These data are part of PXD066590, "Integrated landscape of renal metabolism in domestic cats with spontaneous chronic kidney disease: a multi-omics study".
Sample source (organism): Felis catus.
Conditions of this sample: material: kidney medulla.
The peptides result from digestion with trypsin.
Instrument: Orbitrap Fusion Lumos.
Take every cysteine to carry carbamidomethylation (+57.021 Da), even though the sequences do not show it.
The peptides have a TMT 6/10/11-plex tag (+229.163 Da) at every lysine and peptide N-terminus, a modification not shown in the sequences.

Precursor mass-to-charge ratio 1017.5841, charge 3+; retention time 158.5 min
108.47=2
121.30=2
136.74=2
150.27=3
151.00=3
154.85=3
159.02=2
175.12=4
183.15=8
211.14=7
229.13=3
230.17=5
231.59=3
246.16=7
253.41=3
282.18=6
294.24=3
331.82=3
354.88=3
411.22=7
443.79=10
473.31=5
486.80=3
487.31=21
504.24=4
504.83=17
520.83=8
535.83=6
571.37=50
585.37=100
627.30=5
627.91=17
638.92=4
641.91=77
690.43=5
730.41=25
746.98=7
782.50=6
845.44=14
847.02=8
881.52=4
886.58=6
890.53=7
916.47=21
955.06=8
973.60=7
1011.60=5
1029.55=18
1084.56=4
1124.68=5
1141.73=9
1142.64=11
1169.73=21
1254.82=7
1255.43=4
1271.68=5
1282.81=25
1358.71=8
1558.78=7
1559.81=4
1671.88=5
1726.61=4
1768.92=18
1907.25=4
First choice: GLKESPVIPLAESELLADILEEAR 0.99
Chemical formula: C131[13C]8H234N30[15N]2O43
Calculated mass: 3049.7317 Da
Error: -0.4 ppm
Intensity explained: 76%
Bonds covered: 18 of 23
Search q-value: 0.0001
Taxon: Felis catus
Peaks accounted for: 175.12: y1, 183.15: IP-CO internal, 211.14: IP internal, 229.13: y2-NH3, 230.17: intact tag, 246.16: y2, 282.18: PLA internal, 411.22: PLAE internal, 443.79: b4++, 487.31: b5++, 504.24: y4, 535.83: b6++, 585.37: b7++, 627.30: PLAESE internal, 641.91: b8++, 690.43: b9++, 730.41: y6, 746.98: b10++, 782.50: b11++, 845.44: y7, 847.02: b12++, 881.52: b13-H2O++, 886.58: b4, 890.53: b13++, 916.47: y8, 955.06: b14++, 973.60: b5, 1011.60: b15++, 1029.55: y9, 1141.73: a7, 1142.64: y10, 1169.73: b7, 1254.82: a8, 1271.68: y11, 1282.81: b8, 1358.71: y12, 1558.78: y14, 1671.88: y15, 1768.92: y16